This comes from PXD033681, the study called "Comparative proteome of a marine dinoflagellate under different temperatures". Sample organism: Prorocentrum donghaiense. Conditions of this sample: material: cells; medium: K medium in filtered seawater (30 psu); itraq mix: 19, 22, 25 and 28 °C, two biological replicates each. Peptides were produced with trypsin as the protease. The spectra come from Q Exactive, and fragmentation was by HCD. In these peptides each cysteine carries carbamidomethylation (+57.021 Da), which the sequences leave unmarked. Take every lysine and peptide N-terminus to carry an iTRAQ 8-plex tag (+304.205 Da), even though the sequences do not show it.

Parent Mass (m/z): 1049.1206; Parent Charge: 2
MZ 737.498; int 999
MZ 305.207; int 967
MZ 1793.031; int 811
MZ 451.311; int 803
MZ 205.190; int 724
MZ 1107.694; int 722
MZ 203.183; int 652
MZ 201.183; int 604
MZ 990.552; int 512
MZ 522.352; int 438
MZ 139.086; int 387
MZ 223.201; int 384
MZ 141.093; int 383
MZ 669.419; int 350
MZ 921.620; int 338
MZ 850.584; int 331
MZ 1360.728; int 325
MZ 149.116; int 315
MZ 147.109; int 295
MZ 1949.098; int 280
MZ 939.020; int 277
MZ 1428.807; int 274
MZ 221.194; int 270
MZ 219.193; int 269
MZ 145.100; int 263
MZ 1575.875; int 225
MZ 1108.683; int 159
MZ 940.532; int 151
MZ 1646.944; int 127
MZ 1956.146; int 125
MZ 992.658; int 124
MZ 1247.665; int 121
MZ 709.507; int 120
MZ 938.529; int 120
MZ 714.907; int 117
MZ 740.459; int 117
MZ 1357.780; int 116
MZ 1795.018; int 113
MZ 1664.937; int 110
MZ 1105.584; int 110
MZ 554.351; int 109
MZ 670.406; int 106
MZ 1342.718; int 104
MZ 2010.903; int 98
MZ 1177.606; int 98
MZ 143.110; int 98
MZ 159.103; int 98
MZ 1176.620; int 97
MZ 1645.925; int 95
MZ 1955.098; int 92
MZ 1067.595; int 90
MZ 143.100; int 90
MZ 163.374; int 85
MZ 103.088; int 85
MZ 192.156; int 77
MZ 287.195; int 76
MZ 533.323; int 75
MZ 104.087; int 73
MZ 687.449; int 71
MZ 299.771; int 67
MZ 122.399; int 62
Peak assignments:
| m/z | ion |
|---|---|
| 451.311 | y1 +K |
| 522.352 | y2 +A |
| 669.419 | y3 +F |
| 740.459 | y4 +A |
| 990.552 | y6 +SY |
| 1105.584 | y7 +D |
| 1176.620 | y8 +A |
| 1247.665 | y9 +A |
| 1360.728 | y10 +L |
| 737.498 | b1 +K |
| 850.584 | b2 +L |
| 921.620 | b3 +A |
| 992.658 | b4 +A |
| 1107.694 | b5 +D |
| 554.351 | b5^2+ |
| 1357.780 | b7 +SY |
| 1428.807 | b8 +A |
| 714.907 | b8^2+ |
| 1575.875 | b9 +F |
| 1646.944 | b10 +A |
| 1342.718 | y10-H2O |
| 670.406 | b7-H2O^2+ |
| 709.507 | a1 |
Suggested sequence: KLAADSYAFAK, probability 99%
PTMs: only the fixed ones; Chemical formula: C76[13C]21H157N22[15N]3O25; Calculated mass: 2096.2398 Da; Explained intensity: 42%; Bond coverage: 9 of 10; From protein: Peridinin-chlorophyll a-binding protein (PCP, A0A2U8YM09); Position in protein: 62-72; Neutral mass: 2096.227 Da